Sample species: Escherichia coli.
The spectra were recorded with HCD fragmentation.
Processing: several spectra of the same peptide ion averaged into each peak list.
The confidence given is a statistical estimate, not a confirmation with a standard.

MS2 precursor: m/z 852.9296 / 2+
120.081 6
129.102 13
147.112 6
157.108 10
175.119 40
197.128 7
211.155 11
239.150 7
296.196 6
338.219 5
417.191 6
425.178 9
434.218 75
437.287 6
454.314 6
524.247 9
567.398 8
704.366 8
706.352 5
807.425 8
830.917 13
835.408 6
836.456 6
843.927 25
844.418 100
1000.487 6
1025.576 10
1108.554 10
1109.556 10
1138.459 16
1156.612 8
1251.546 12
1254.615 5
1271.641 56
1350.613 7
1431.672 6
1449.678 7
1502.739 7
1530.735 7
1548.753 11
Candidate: RVVVLGGGDTAMDC[Carbamidomethyl]VR - 0.99
Theoretical neutral mass: 1703.8447 Da
Matched intensity: 77%
Cleavages seen: 10 of 15
Source protein: Glutamate synthase [NADPH] small chain (gltD, P09832)
Location: 289-304
Taxon: Escherichia coli
What each peak is:
175.119,y1+
434.218,y3+
1138.459,y11+
1251.546,y12+
1350.613,y13+
1449.678,y14+
1548.753,y15+
454.314,b4+
567.398,b5+
1025.576,b11+
1156.612,b12+
1271.641,b13+
1431.672,b14+
1530.735,b15+
157.108,y1-H2O+
417.191,y3-NH3+
239.150,b2-NH3+
338.219,b3-NH3+
437.287,b4-NH3+
836.456,b9-NH3+
1254.615,b13-NH3+
1502.739,a15+
843.927,precursor-H2O++
844.418,precursor-NH3++